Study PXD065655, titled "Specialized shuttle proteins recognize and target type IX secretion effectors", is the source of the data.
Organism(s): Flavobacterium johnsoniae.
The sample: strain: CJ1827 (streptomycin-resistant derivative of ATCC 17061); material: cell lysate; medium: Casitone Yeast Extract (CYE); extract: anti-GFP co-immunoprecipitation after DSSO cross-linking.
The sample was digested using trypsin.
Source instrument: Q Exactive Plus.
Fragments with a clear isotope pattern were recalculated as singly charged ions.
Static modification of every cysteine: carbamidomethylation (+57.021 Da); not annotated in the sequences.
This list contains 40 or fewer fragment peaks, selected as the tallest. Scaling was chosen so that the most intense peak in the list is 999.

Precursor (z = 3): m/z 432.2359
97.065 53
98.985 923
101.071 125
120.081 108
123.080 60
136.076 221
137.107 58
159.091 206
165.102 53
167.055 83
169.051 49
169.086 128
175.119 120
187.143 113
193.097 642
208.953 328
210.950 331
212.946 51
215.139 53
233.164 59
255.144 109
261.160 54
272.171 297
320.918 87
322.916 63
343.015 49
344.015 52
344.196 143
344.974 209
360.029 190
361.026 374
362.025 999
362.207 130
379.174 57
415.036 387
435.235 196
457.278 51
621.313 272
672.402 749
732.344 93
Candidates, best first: {"IFTIAQWYPR": 0.99}
Chemical formula: C64H91N15O14 | Calculated mass: 1293.6870 Da | Share of listed intensity explained: 26% | Precursor neutral mass: 1293.686 Da
Annotated peaks: 101.071 Imm-Q, 120.081 Imm-F, 136.076 Imm-Y, 159.091 Imm-W, 175.119 y1, 233.164 a2, 255.144 y2-NH3, 261.160 b2, 272.171 y2, 344.196 b3-H2O, 362.207 b3, 435.235 y3, 457.278 b4-H2O, 621.313 y4, 732.344 y5-NH3